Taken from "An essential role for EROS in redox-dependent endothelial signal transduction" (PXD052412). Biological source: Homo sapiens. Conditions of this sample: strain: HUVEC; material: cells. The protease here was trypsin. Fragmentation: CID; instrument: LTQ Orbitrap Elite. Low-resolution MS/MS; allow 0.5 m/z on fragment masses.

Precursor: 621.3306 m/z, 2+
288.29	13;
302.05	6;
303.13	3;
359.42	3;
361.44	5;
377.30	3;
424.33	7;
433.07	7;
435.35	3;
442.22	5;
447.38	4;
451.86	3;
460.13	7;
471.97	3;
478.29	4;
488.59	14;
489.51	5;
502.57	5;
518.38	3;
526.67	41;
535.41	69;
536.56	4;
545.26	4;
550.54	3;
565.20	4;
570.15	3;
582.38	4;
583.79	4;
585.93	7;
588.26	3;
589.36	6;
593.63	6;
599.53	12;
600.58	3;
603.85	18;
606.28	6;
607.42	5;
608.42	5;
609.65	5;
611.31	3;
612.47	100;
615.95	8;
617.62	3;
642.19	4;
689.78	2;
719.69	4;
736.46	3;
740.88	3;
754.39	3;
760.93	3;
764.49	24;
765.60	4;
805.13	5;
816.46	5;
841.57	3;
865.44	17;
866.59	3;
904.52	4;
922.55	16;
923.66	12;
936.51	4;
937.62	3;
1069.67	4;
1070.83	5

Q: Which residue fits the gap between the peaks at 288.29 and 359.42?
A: Peak-to-peak difference 71.13; matches alanine (A), residue mass 71.04.

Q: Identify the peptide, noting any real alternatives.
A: {"[Gln->pyro-Glu]-QLIPGDEFALR": 0.98}

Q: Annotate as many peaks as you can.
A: 288.29 -> y2; 359.42 -> y3; 435.35 -> b4; 589.36 -> b6-18; 612.47 -> prec-18^2+; 736.46 -> b7; 865.44 -> b8-18; 866.59 -> b8-18 13C; 904.52 -> y8; 936.51 -> b9-18

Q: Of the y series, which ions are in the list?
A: y2, y3 and y8.

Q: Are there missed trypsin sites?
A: None.